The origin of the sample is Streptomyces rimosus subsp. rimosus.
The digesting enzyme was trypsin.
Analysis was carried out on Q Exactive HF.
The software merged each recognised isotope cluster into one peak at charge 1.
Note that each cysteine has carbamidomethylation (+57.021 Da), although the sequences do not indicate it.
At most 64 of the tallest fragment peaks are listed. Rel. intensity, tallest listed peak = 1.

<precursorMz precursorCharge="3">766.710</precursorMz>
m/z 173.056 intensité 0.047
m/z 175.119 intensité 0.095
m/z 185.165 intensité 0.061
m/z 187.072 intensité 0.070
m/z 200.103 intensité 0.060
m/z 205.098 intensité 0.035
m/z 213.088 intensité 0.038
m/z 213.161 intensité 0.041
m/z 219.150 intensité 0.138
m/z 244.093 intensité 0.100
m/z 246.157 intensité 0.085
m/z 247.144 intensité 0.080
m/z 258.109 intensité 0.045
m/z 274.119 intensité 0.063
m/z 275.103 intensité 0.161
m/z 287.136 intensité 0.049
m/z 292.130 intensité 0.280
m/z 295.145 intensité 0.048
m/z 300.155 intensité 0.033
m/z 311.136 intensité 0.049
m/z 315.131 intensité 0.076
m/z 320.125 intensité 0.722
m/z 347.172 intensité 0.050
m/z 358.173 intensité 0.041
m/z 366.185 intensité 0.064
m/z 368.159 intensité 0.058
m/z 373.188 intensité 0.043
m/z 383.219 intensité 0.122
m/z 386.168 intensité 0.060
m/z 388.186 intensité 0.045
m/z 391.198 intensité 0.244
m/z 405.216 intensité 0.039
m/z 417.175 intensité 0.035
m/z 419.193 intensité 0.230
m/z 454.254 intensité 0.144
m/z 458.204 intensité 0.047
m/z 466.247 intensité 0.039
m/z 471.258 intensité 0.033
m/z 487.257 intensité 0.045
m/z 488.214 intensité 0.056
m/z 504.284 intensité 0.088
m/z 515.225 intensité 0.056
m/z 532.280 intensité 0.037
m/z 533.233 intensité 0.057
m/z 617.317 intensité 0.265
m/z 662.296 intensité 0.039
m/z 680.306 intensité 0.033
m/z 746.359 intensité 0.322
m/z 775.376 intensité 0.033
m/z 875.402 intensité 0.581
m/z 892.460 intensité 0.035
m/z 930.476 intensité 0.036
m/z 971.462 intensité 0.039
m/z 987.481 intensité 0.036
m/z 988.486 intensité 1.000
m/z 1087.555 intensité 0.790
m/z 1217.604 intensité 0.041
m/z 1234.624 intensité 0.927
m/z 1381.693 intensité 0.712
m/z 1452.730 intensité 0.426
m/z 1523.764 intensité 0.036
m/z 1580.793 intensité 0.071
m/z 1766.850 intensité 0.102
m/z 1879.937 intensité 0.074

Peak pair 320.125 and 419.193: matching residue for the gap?
The spacing comes out at 99.068. That corresponds to valine (V), residue mass 99.068.

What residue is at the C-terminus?
It is arginine (R).

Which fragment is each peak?
173.056  b2+
175.119  y1+
185.165  VL-CO internal
187.072  GE internal
200.103  GAA internal
205.098  GF internal
213.161  VL internal
219.150  FV-CO internal
244.093  GEG internal
246.157  y2+
247.144  FV internal
258.109  EGA internal
292.130  a3+
295.145  FF internal
300.155  LGE internal
315.131  GEGA internal
320.125  b3+
347.172  GAAF internal
366.185  AFF internal
383.219  y3+
391.198  a4+
419.193  b4+
454.254  y4+
504.284  a5+
532.280  b5+
617.317  y5+
746.359  y6+
875.402  y7+
971.462  y8-NH3+
988.486  y8+
1087.555  y9+
1217.604  y10-NH3+
1234.624  y10+
1381.693  y11+
1452.730  y12+
1523.764  y13+
1580.793  y14+
1766.850  y16+
1879.937  y17+

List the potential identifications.
N(deam)GFVLGEGAAFFVLEEYAHAR
ID confidence: strong, 95%

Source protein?
Actinorhodin polyketide putative beta-ketoacyl synthase 1 (SRIMR7_02395, A0ABY3YSM3), residues 237 to 257.